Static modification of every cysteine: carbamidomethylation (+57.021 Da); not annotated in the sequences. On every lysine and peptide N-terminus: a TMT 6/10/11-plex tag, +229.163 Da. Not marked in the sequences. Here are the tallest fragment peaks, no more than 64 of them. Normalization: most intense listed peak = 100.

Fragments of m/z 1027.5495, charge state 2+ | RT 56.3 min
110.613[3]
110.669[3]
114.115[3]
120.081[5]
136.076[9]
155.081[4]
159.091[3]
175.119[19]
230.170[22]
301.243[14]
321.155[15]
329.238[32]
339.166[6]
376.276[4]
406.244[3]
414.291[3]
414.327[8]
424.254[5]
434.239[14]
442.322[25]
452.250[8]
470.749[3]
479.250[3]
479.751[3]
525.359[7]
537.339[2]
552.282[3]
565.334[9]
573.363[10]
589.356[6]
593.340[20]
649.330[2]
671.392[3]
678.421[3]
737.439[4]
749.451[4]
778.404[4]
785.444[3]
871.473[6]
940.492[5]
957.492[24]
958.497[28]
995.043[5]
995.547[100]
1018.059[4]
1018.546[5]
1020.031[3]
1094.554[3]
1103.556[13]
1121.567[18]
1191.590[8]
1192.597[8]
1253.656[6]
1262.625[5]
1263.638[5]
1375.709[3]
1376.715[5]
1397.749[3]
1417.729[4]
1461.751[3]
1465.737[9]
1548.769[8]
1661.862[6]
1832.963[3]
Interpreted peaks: y1 +R = 175.119 | y5 = 593.340 | y11 = 1253.656 | y13 +PD = 1465.737 | b1 +V = 329.238 | b2 +I = 442.322 | b3 +M[+15.9949] = 589.356 | b11 = 1461.751 | y14-64 = 1548.769 | y15-64 = 1661.862 | b3-64 = 525.359 | b5-64 = 737.439 | b11-64 = 1397.749 | a1 = 301.243 | a2 = 414.327 | p-64^2+ = 995.547 | p-18^2+ = 1018.546 | immonium Y = 136.076 | intact tag = 230.170
Match: VIM[+15.9949]PDSTILMDYALAR, fairly confident, 90%
Formula: C88[13C]4H153N20[15N]O27S2; Calculated mass: 2053.0791 Da; Matched intensity: 52%; Cleavages seen: 6 of 15; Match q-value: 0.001; Residues whose order the peaks leave open: P4-D5, S6-D11, Y12-A15

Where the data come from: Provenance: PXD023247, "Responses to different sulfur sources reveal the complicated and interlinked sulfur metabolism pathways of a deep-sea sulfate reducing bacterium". Species of origin: Oceanidesulfovibrio marinus. Conditions of this sample: run type: fraction series; strain: CS1; material: cells. Peptides were produced with trypsin as the protease. How were the spectra acquired? On Q Exactive Plus, using HCD.